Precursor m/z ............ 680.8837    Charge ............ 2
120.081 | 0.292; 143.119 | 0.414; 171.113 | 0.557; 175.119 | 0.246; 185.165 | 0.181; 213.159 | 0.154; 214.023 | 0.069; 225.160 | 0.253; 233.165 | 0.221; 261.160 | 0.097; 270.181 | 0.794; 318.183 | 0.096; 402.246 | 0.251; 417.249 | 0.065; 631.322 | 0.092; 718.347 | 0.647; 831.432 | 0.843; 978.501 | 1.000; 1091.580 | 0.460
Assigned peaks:
| m/z | ion |
|---|---|
| 120.081 | immonium F |
| 143.119 | a2 |
| 171.113 | b2 |
| 175.119 | y1 |
| 185.165 | internal LV-CO |
| 213.159 | internal LV |
| 233.165 | internal LF-CO |
| 261.160 | internal LF |
| 270.181 | b3 |
| 402.246 | y3 |
| 631.322 | y5 |
| 718.347 | y6 |
| 831.432 | y7 |
| 978.501 | y8 |
| 1091.580 | y9 |
Suggested sequence: GLVLFLSNDNLR
Reliability: 75%
Other contenders: GLVLFISNDNLR [25%]
The I/L forms fit the peaks equally well.
Precursor neutral mass: 1359.753 Da

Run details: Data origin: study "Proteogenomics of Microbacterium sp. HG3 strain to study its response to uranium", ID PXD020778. Sample species: Microbacterium sp. Recorded for this sample: strain: HG3. The digestion used trypsin. The instrument used was Q Exactive HF.